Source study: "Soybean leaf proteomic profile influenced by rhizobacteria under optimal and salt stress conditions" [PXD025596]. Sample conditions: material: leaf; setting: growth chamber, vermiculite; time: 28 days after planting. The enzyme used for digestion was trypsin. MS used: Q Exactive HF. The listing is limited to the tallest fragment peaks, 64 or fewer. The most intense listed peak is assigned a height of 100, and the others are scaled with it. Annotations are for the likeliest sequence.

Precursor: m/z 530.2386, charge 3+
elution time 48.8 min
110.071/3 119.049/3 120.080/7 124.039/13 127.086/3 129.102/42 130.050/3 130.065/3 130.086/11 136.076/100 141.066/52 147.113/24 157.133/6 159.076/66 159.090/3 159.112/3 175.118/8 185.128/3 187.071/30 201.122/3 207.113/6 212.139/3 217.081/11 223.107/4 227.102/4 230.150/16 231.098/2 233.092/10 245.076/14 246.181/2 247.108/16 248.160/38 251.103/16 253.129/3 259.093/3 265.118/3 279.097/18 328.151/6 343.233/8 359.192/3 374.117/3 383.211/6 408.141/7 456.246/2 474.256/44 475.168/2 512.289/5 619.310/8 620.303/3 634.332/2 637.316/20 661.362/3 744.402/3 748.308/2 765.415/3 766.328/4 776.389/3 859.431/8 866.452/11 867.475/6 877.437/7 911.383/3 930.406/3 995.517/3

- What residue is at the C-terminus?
  K, lysine.

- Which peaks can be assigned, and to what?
  y1 +K (147.113); y2 +T (248.160); y4 +PE (474.256); y5 +Y (637.316); y6 +K (765.415); y6²⁺ (383.211); y7 +T (866.452); y8 +E (995.517); b2 +GE (187.071); y1-H2O (129.102); y1-NH3 (130.086); y2-H2O (230.150); y3-H2O (359.192); y4-H2O (456.246); y5-H2O (619.310); a2 (159.076); internal DE-CO (217.081); internal PE (227.102); internal ET (231.098); internal DE (245.076); internal YD-CO (251.103); internal EE (259.093); internal YD (279.097); internal PET (328.151); internal DEE (374.117); internal EYD (408.141); internal DEET (475.168); imm(Y) (136.076)

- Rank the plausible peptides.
  GEYDEETKYPETK (very high, 99%)

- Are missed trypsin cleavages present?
  1 found, after K8.

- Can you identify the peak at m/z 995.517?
  At m/z 995.517: y8, corresponding to the last 8 residues (ETKYPETK), charge 1+.